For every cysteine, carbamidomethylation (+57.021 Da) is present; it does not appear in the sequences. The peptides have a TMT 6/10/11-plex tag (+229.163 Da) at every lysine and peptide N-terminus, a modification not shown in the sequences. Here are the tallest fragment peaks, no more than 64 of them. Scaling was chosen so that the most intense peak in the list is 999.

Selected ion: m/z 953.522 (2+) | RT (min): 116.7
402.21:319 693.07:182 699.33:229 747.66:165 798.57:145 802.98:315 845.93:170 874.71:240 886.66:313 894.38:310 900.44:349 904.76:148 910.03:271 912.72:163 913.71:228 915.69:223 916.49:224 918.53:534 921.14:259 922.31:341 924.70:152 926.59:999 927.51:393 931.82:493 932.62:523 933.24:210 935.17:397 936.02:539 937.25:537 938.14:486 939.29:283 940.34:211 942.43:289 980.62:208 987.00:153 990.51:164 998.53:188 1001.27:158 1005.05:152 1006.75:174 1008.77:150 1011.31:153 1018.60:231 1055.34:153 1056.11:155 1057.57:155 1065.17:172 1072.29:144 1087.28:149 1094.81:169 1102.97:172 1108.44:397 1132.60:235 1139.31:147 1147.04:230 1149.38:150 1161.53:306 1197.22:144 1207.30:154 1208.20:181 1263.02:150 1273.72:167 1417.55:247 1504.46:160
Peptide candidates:
1. ATSPLVSLYPALECR	good
Molecular formula: C82[13C]4H141N20[15N]O25S
Bonds covered: 6 of 14
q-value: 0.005
Observed mass: 1905.029 Da
Residues the ladder does not order: A1-T2, P4-L5, S7-L8, P10-R15
Fragment ions:
b2	402.21
b5	699.33
b6	798.57
b8-18	980.62
b8	998.53
y9	1108.44
b9	1161.53
y10	1207.30
y12	1417.55
y13	1504.46

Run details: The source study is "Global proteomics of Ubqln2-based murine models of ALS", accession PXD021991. Species listed for the study: Homo sapiens and Mus musculus. Digestion: trypsin. Ions fragmented via CID. Fragments were measured at unit resolution, so match them within 0.5 m/z.